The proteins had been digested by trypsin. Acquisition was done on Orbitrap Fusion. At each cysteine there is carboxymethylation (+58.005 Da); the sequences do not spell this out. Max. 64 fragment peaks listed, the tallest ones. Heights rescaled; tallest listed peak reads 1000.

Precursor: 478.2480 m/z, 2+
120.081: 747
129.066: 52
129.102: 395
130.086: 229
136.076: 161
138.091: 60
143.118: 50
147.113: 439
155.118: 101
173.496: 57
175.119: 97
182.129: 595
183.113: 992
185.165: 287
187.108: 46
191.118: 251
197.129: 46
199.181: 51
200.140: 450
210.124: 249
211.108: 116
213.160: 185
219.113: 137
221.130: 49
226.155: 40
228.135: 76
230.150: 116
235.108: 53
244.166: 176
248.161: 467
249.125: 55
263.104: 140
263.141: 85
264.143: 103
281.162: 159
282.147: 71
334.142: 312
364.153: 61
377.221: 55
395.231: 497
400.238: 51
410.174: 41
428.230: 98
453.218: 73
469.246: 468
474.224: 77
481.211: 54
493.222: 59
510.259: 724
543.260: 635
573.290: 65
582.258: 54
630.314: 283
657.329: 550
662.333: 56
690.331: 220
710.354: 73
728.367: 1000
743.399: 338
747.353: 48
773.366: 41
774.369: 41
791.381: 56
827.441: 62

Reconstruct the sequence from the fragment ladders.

Since the precursor at m/z 478.2480 has charge 2+, its neutral mass is 954.481 Da.

y ladder, starting at 19.018 for water plus a proton, read from the C-terminus:
y1 147.113: +128.095 = K
y2 248.161: +101.048 = T
y3 395.231: +147.070 = F
y4 510.259: +115.028 = D
y5 657.329: +147.070 = F
y6 728.367: +71.038 = A
y7 827.441: +99.074 = V
Going from the last y ion to the whole peptide (MH+): 128.05 = Q

matched_peptide = QVAFDFTK; calculated_mass = 954.481 Da.

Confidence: confident
Ions assigned: y6 = 728.367; imm(F) = 120.081; y4 = 510.259; b5-H2O = 543.260; y5 = 657.329; y3 = 395.231; prec-H2O++ = 469.246; y2 = 248.161; a2 = 200.140; y1 = 147.113; y1-H2O = 129.102; int. AFD = 334.142; int. AF-CO = 191.118; b2-H2O = 210.124; y1-NH3 = 130.086; b6-H2O = 690.331; b3-H2O = 281.162; int. FD = 263.104; int. AF = 219.113; y2-H2O = 230.150; b2-NH3 = 211.108; b4-H2O = 428.230; b2 = 228.135; y6-H2O = 710.354; b3-NH3 = 282.147; y7 = 827.441; int. DFT = 364.153; b7-H2O = 791.381; int. FT = 249.125; y3-H2O = 377.221; int. AFDF = 481.211; int. FD-CO = 235.108; int. FT-CO = 221.130; int. FDF = 410.174